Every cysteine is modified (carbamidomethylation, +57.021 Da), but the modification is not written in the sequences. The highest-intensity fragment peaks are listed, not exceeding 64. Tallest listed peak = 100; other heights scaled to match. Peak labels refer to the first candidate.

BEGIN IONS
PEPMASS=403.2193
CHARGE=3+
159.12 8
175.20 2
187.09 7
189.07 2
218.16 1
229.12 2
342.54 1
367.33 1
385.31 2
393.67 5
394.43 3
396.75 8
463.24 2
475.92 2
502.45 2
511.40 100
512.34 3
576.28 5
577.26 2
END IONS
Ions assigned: y9++ = 511.40 | b2+ +SV = 187.09 | y9-H2O++ = 502.45 | a2+ = 159.12
Rank 1: SVAEHPVDVVR
Confidence in the match: 0.90
Modifications: none
Precursor error: +0.3 ppm
Cleavages seen: 1 of 10
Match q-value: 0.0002
Precursor neutral mass: 1206.636 Da
Residues the ladder does not order: S1-V2, A3-R11

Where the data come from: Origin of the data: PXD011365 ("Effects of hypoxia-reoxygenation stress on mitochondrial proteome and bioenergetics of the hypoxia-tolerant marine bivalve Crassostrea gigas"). Sample species: Magallana gigas. Sample details: material: gill mitochondria; extract: phosphoprotein-enriched mitochondrial proteins. The proteins had been digested by trypsin. Fragments were measured at unit resolution, so match them within 0.5 m/z.